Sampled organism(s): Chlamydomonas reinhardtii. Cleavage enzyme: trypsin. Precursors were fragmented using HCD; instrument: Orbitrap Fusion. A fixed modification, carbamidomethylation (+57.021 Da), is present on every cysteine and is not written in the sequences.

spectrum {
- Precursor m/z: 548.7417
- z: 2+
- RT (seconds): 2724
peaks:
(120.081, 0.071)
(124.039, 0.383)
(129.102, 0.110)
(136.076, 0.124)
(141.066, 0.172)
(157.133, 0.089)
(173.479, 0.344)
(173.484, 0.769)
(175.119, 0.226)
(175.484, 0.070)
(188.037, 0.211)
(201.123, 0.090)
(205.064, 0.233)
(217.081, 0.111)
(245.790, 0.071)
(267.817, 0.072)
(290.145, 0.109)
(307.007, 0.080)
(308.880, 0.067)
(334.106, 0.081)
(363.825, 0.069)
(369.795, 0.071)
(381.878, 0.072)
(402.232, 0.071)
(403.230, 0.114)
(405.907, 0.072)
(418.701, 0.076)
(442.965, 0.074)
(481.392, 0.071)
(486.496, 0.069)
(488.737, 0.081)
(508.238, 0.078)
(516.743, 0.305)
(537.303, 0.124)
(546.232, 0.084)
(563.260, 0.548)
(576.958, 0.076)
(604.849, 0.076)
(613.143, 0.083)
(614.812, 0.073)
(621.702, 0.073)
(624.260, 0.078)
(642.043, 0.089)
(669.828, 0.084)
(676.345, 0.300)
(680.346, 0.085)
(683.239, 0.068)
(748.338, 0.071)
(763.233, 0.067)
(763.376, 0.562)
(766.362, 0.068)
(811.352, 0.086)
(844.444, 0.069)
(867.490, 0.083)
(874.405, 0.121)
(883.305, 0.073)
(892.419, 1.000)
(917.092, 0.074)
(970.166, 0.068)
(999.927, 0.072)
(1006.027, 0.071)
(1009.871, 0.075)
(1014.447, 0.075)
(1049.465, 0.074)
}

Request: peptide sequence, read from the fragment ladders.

The precursor, m/z 548.7417 with charge state 2+, has neutral mass 1095.469 Da.

y ions in order from the C-terminus, measured from water plus a proton (19.018):
y1 175.119: +156.101 = R
y2 290.145: +115.026 = D
y3 403.230: +113.085 = L/I
y4 563.260: +160.030 = C(+57.02)
y5 676.345: +113.085 = L/I
y6 763.376: +87.031 = S
y7 892.419: +129.043 = E
Delta mass, final y ion to intact peptide (MH+): 204.06 = a gap that could be G + M(+15.99)

b series, read from the N-terminus, beginning at a proton (1.007):
b2 205.064: +204.057 = a gap that could be G + M(+15.99)
b3 334.106: +129.042 = E

Result: {204.057}ESLCLDR, incomplete where a mass is shown. Read L as L or I.

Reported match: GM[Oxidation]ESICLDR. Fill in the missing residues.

204.057: GM[Oxidation], 204.057 by calculation
Total: 1095.469 Da calculated, 1095.469 Da from the precursor.

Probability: 99%
Annotation: 141.066 = b2-CH4SO | 175.119 = y1 | 205.064 = b2 | 290.145 = y2 | 334.106 = b3 | 403.230 = y3 | 516.743 = parent-CH4SO++ | 546.232 = y4-NH3 | 563.260 = y4 | 676.345 = y5 | 763.376 = y6 | 874.405 = y7-H2O | 892.419 = y7